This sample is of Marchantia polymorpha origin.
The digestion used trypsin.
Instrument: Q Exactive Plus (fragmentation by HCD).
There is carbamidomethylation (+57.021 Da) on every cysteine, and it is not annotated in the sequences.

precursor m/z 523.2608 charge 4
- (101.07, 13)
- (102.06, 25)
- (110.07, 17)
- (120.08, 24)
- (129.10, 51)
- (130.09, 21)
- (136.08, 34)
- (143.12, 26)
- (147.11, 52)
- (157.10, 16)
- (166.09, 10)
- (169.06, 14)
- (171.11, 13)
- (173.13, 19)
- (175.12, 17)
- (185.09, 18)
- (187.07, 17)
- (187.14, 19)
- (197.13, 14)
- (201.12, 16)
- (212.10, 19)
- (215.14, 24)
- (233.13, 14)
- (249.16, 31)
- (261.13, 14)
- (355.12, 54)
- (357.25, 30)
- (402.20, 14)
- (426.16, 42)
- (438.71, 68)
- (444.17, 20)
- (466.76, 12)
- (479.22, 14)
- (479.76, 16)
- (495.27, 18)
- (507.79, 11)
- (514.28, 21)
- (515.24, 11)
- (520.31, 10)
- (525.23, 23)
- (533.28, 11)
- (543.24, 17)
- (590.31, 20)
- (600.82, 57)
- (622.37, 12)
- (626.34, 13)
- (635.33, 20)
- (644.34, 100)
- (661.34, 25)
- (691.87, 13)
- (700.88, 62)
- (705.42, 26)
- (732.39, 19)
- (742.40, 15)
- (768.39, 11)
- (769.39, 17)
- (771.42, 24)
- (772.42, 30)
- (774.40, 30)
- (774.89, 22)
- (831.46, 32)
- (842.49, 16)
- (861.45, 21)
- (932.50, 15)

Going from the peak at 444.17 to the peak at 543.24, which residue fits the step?
Subtraction gives 99.07, which matches the residue mass of valine (V) (99.07).

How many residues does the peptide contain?
Number of residues: 20.

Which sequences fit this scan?
EGADAVM[Oxidation]LSGETAHGKYPLK (99%)

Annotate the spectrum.
y1 = 147.11, y3 = 357.25, y4 = 520.31, y6 = 705.42, y7 = 842.49, y9(2+) = 507.79, y11(2+) = 600.82, y12(2+) = 644.34, y13(2+) = 700.88, y14(2+) = 774.40, b2 = 187.07, b5 = 444.17, b6 = 543.24, y1-H2O = 129.10, y1-NH3 = 130.09, y13-H2O(2+) = 691.87, y14-CH4SO(2+) = 742.40, b2-H2O = 169.06, b4-H2O = 355.12, b5-H2O = 426.16, b6-H2O = 525.23, a1 = 102.06, internal AV-CO = 143.12, internal AV = 171.11, internal LS-CO = 173.13, internal LS = 201.12, internal M[Oxidation]L-CO = 233.13, internal M[Oxidation]L = 261.13, Imm-H = 110.07, Imm-Y = 136.08

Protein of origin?
Pyruvate kinase (Mp_7g00420, A0AAF6BUR0), residues 422 to 441 (other genes whose proteins hold it: 1).

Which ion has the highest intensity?
The signal at m/z 644.34 corresponds to y12(2+), namely the last 12 residues (SGETAHGKYPLK), charge 2+.